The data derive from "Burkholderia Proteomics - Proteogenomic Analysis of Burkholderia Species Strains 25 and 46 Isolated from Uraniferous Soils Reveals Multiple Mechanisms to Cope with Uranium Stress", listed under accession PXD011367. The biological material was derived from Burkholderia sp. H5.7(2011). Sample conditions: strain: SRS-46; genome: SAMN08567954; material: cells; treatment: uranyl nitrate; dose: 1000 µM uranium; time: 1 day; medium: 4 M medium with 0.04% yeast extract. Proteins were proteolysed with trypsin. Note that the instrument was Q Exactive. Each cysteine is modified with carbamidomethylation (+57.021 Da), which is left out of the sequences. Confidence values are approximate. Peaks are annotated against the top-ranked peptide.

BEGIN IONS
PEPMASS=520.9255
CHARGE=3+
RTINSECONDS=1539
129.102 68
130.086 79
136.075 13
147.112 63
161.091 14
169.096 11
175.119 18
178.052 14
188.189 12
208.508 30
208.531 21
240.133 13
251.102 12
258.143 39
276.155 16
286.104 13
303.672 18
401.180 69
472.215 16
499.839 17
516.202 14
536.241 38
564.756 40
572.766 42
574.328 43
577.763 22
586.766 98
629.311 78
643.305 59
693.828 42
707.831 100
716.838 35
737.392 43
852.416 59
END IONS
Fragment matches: 147.112 [y1], 276.155 [y2], 401.180 [b3], 516.202 [b4], 472.215 [b8^2], 536.241 [b9^2], 586.766 [b10^2], 643.305 [b11^2], 707.831 [b12^2], 129.102 [y1-H2O], 130.086 [y1-NH3], 258.143 [y2-H2O], 629.311 [y11-H2O^2], 693.828 [y12-H2O^2], 577.763 [b10-H2O^2]
Peptide matches:
1. REDDREAAQTLEK (firm)
Molecular formula: C62H105N21O26
Backbone bonds with an ion: 7 of 12
From protein: Phosphoenolpyruvate carboxylase (ppc, A0A1R1JF68)
Stretches of unproven order: R1-D3, R5-A8